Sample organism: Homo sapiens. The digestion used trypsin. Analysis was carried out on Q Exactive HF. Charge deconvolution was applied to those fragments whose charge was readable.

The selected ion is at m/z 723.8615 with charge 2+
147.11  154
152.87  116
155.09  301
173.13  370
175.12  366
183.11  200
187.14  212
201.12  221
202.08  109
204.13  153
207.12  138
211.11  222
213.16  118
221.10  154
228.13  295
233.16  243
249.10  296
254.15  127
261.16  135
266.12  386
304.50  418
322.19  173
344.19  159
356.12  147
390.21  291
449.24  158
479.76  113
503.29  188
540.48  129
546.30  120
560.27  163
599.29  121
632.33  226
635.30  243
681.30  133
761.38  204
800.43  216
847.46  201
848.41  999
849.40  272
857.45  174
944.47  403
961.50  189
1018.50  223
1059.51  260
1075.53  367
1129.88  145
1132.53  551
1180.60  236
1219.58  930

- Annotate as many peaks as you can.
  175.12 -> y1, 202.08 -> int(SGG), 211.11 -> b2-NH3, 228.13 -> b2, 390.21 -> y4, 503.29 -> y5, 632.33 -> y6, 761.38 -> y7, 848.41 -> y8, 944.47 -> y9-NH3, 961.50 -> y9, 1018.50 -> y10, 1075.53 -> y11, 1219.58 -> y13

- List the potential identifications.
  LNSGGGLSEELGSAR
Assignment confidence: 99%
Other candidates: -

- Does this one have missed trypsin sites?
  Missed cleavages: none.